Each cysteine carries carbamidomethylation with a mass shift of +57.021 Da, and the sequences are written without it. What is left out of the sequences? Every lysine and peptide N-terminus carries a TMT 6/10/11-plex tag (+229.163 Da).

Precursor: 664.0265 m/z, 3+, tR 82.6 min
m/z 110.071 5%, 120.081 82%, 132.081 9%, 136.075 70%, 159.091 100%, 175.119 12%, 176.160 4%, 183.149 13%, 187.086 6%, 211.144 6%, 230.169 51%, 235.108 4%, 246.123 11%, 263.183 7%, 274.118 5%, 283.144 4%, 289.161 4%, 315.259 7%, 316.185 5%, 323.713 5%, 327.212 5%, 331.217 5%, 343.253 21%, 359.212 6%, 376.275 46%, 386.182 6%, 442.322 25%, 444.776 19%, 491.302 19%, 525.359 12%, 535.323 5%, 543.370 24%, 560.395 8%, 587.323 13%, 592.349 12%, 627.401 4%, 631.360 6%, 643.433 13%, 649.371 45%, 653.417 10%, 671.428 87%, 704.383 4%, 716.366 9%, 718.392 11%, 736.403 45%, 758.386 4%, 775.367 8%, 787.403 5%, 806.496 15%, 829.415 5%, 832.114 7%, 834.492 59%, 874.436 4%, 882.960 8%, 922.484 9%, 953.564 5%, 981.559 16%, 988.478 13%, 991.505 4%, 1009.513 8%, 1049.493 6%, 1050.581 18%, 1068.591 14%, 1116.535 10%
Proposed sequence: LVTQYFSWSGTDK, confident, 99%
PTMs: only the fixed ones
Calculated mass: 1989.0613 Da
Precursor error: -1.8 ppm
Share of listed intensity explained: 79%
Bonds covered: 12 of 12
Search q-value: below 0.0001
Source protein: Elongation factor 1-gamma (eEF1gamma, Q9NJH0)
Residues: 407-419
Organism: Drosophila melanogaster
Stretches of unproven order: none
Fragment assignments: Imm-F = 120.081 | Imm-Y = 136.075 | Imm-W = 159.091 | intact tag = 230.169 | int FS = 235.108 | int SW-CO = 246.123 | int SW = 274.118 | a1 = 315.259 | y4-H2O^2 = 316.185 | b1 = 343.253 | y1 = 376.275 | b2 = 442.322 | y2 = 491.302 | b3-H2O = 525.359 | b3 = 543.370 | y3 = 592.349 | y4-H2O = 631.360 | a4 = 643.433 | y4 = 649.371 | b4-H2O = 653.417 | b4 = 671.428 | y5-H2O = 718.392 | y5 = 736.403 | a5 = 806.496 | b5 = 834.492 | y6 = 922.484 | a6 = 953.564 | b6 = 981.559 | y7-H2O = 991.505 | y7 = 1009.513 | b7-H2O = 1050.581 | b7 = 1068.591

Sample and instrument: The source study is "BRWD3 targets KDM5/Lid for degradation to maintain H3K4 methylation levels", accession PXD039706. The sample was taken from Drosophila melanogaster. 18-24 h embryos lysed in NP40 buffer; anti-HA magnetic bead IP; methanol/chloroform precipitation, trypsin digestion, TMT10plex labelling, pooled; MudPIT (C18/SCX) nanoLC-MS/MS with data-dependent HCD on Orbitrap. Conditions of this sample: material: embryos; time: 18-24 h after egg laying; extract: anti-HA immunoprecipitation; mixed conditions: BRWD3-HA IP and Oregon-R control IP, 3 replicates each. Proteins were cut into peptides with trypsin. Instrument: Orbitrap Fusion (fragmentation by HCD).